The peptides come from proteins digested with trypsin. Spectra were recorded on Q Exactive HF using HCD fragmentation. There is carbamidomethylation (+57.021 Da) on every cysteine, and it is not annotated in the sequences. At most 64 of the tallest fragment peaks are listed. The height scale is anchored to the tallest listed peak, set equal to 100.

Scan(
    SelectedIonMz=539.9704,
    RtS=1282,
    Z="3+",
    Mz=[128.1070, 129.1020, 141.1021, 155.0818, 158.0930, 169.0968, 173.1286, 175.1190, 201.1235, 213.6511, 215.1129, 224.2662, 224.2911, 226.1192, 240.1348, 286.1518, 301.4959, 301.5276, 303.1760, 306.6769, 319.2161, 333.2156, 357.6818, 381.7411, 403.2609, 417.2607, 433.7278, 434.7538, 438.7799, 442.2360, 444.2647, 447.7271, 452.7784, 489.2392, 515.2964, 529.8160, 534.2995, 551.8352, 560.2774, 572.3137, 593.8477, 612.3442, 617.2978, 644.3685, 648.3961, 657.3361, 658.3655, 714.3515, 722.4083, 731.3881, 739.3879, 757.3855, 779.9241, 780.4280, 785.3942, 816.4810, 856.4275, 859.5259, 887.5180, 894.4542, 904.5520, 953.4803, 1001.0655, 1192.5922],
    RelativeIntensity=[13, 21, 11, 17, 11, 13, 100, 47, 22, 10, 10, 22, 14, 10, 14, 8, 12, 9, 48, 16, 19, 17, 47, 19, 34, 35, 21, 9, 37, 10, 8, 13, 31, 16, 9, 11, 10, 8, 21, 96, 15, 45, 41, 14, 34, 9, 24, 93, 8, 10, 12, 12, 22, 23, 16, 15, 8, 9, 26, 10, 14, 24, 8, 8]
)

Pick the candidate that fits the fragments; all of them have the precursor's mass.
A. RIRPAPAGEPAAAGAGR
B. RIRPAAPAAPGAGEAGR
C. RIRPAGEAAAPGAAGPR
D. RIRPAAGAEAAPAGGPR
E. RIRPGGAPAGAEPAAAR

(B)
Matched b and y ion counts: 9 for A, 22 for B, 5 for C, 7 for D and 5 for E.

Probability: 99%
Peak assignments: PA-CO internal 141.10 | PG internal 155.08 | y1-NH3 158.09 | PA internal 169.10 | y1 175.12 | b3^2 213.65 | y2-NH3 215.11 | APG internal 226.12 | PAA internal 240.13 | y3-NH3 286.15 | y3 303.18 | b6^2 333.22 | y8^2 357.68 | b7^2 381.74 | b8^2 417.26 | b9-NH3^2 444.26 | b9^2 452.78 | y5 489.24 | b11^2 529.82 | precursor-NH3^3 534.30 | y6 560.28 | b13^2 593.85 | y7 617.30 | b6-NH3 648.40 | b14^2 658.37 | y8 714.35 | b16^2 722.41 | y16^2 731.39 | y9 785.39 | b8-NH3 816.48 | y10 856.43 | b9-NH3 887.52 | b9 904.55 | y11 953.48 | y14 1192.59